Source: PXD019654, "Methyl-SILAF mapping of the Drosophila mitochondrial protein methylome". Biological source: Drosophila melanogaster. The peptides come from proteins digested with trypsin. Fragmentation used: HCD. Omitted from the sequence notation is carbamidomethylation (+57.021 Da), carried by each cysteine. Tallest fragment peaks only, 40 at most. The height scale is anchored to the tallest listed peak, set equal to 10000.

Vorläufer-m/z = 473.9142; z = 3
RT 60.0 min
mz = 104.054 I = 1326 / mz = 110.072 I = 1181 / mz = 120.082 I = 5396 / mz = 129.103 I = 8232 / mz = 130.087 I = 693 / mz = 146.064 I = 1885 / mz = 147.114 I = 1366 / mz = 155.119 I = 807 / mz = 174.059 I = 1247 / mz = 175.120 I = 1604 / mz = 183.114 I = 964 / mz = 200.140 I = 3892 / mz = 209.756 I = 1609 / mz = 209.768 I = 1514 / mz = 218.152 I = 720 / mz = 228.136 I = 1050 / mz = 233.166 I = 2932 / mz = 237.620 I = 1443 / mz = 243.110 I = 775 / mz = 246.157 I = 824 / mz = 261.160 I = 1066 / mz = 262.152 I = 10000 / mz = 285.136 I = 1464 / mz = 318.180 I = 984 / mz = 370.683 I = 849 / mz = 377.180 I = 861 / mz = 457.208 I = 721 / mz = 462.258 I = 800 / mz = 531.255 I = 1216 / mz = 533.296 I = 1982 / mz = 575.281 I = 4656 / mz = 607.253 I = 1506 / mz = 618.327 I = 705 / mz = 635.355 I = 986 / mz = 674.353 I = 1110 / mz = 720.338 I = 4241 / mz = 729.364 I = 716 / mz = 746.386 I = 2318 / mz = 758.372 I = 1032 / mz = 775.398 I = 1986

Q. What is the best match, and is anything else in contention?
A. {"FLKDNQVTPDSR": "high"}

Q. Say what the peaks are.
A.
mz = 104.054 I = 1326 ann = ? / mz = 110.072 I = 1181 ann = ? / mz = 120.082 I = 5396 ann = immonium F / mz = 129.103 I = 8232 ann = ? / mz = 130.087 I = 693 ann = ? / mz = 146.064 I = 1885 ann = ? / mz = 147.114 I = 1366 ann = ? / mz = 155.119 I = 807 ann = ? / mz = 174.059 I = 1247 ann = ? / mz = 175.120 I = 1604 ann = y1 / mz = 183.114 I = 964 ann = ? / mz = 200.140 I = 3892 ann = internal QV-CO / mz = 209.756 I = 1609 ann = ? / mz = 209.768 I = 1514 ann = ? / mz = 218.152 I = 720 ann = ? / mz = 228.136 I = 1050 ann = internal QV / mz = 233.166 I = 2932 ann = a2 / mz = 237.620 I = 1443 ann = y4^2+ / mz = 243.110 I = 775 ann = internal NQ / mz = 246.157 I = 824 ann = ? / mz = 261.160 I = 1066 ann = b2 / mz = 262.152 I = 10000 ann = y2 / mz = 285.136 I = 1464 ann = ? / mz = 318.180 I = 984 ann = ? / mz = 370.683 I = 849 ann = ? / mz = 377.180 I = 861 ann = y3 / mz = 457.208 I = 721 ann = y4-NH3 / mz = 462.258 I = 800 ann = ? / mz = 531.255 I = 1216 ann = ? / mz = 533.296 I = 1982 ann = ? / mz = 575.281 I = 4656 ann = y5 / mz = 607.253 I = 1506 ann = ? / mz = 618.327 I = 705 ann = b5 / mz = 635.355 I = 986 ann = ? / mz = 674.353 I = 1110 ann = y6 / mz = 720.338 I = 4241 ann = ? / mz = 729.364 I = 716 ann = b6-NH3 / mz = 746.386 I = 2318 ann = b6 / mz = 758.372 I = 1032 ann = ? / mz = 775.398 I = 1986 ann = ?

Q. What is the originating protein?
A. Ubiquinone biosynthesis protein COQ4 homolog, mitochondrial (Coq4, Q9VVG6), residues 138 to 149; the same sequence is also encoded elsewhere (other genes: 1).

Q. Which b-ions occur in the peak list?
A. b2, b5 and b6.

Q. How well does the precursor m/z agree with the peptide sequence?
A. Calc. m/z 473.9124, error +3.8 ppm.